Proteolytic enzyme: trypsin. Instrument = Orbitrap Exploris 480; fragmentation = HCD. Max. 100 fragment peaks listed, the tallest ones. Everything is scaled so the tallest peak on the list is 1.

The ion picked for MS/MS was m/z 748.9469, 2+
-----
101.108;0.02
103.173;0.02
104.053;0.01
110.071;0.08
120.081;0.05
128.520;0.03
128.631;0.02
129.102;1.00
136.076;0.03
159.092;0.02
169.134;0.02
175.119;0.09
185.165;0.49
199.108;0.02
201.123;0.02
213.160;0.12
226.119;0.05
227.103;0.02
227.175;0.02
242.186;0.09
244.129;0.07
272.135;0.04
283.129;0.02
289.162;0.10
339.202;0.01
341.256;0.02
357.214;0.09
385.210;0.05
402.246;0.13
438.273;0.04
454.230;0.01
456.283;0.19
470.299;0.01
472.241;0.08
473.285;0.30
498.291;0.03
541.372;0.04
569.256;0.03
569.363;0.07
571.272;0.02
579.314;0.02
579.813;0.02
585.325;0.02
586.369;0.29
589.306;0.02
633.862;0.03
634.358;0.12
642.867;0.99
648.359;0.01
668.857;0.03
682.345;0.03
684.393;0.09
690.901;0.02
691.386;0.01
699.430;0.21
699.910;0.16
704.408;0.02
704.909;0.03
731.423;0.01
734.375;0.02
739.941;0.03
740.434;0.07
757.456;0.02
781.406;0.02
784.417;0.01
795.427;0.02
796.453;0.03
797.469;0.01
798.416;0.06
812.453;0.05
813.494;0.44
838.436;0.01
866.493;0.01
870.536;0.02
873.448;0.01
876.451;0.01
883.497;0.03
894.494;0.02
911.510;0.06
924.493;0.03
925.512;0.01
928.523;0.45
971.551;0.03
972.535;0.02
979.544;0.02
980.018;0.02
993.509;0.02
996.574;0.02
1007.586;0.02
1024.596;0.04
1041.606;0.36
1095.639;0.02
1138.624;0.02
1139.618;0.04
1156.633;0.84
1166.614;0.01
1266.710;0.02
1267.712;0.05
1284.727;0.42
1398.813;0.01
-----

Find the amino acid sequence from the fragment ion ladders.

Neutral mass 1495.879 Da (precursor m/z 748.9469, 2+).

y ions in order from the C-terminus, measured from water plus a proton (19.018):
y1 175.119: +156.101 = R
y2 289.162: +114.043 = N
y3 402.246: +113.084 = L/I
y4 473.285: +71.039 = A
y5 586.369: +113.084 = L/I
y7 813.494: +227.125 = a gap consistent with A + R, or L/I + N, or Q + V
y8 928.523: +115.029 = D
y9 1041.606: +113.083 = L/I
y10 1156.633: +115.027 = D
y11 1284.727: +128.094 = K
Last y ion to MH+: 212.16 = a gap consistent with L/I + V

We read the b series from the N-terminus, starting from a proton (1.007):
b2 213.160: +212.153 = a gap consistent with L/I + V
b3 341.256: +128.096 = K
b4 456.283: +115.027 = D
b5 569.363: +113.080 = L/I
b6 684.393: +115.030 = D
b? 1024.596: +340.203 = a gap that this step does not resolve
b? 1095.639: +71.043 = A
From the end of the b ladder to the whole peptide (MH+, less water): 383.24 = a gap that this step does not resolve

Result: <212.153>KDLD<227.125>LALNR, incomplete where a mass is shown. L stands for leucine or isoleucine, which have the same mass.

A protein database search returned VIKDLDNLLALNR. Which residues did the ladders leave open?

- VI: calculated 212.152, observed 212.153
- NL: calculated 227.127, observed 227.125
The whole peptide comes to 1495.872 Da, against 1495.879 measured.

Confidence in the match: confident, 99%
Fragment assignments: 642.867: y11(2+) | 1156.633: y10 | 185.165: a2 | 928.523: y8 | 813.494: y7 | 1284.727: y11 | 1041.606: y9 | 473.285: y4 | 586.369: y5 | 456.283: b4 | 402.246: y3 | 213.160: b2 | 634.358: y11-NH3(2+) | 289.162: y2 | 175.119: y1 | 684.393: b6 | 242.186: int(IK) | 357.214: int(IKD) | 472.241: int(KDLD) | 244.129: int(KD) | 740.434: precursor-NH3(2+) | 569.363: b5 | 1267.712: y11-NH3 | 1024.596: b9 | 438.273: b4-H2O | 541.372: a5 | 272.135: y2-NH3 | 739.941: precursor-H2O(2+) | 633.862: y11-H2O(2+) | 227.175: int(LL) | 341.256: b3 | 1007.586: b9-NH3 | 1095.639: b10 | 894.494: b8-NH3 | 1266.710: y11-H2O | 1138.624: y10-H2O | 781.406: b7-NH3 | 690.901: y12-NH3(2+) | 101.108: imm K | 470.299: int(IKDL)